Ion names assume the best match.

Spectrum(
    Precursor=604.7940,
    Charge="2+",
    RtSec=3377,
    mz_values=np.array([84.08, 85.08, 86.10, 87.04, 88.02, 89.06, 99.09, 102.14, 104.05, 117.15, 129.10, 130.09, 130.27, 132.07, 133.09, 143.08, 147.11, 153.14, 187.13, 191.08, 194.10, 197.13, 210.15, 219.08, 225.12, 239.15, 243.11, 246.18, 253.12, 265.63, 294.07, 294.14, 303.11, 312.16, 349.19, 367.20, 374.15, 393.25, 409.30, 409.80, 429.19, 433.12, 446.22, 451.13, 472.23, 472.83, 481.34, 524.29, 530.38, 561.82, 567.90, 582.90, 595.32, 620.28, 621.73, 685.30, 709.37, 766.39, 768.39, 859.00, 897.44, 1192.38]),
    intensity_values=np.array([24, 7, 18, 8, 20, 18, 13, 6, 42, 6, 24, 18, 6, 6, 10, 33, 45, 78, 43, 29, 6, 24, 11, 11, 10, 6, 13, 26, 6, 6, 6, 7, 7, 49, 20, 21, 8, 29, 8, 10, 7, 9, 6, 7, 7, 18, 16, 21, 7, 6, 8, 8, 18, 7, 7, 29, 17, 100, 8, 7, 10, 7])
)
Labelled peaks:
84.08: immonium K-NH3
86.10: immonium L/I
104.05: immonium M
129.10: y(1)-H2O
130.09: y(1)-NH3
147.11: y(1)
191.08: int(SM-CO)
197.13: a(2)
219.08: int(SM)
225.12: b(2)
243.11: int(GNA)
246.18: y(2)
294.14: b(3)-H2O
303.11: int(MGN)
312.16: b(3)
374.15: int(MGNA)
393.25: y(3)
524.29: y(4)
595.32: y(5)
685.30: b(7)
709.37: y(6)
766.39: y(7)
897.44: y(8)
Sequences that fit:
1. (-17.03)-QLSMGNAMFVK (confidence 0.99)
Modifications: cyclisation to pyroglutamate on the N-terminus; Share of listed intensity explained: 54%; Cleavages seen: 9 of 10; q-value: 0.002; Observed mass: 1207.573 Da; Residues whose order the peaks leave open: Q1-L2

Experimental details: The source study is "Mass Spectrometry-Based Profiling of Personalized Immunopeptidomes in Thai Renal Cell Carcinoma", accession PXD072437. The analysed material came from Homo sapiens. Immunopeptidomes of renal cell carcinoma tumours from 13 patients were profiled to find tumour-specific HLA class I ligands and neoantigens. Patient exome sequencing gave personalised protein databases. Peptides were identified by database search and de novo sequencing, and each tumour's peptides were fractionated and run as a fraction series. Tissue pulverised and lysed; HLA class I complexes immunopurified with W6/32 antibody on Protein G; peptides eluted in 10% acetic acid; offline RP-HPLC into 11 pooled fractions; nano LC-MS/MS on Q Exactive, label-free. Digestion enzyme: none used. Instrument for these spectra: Q Exactive HF.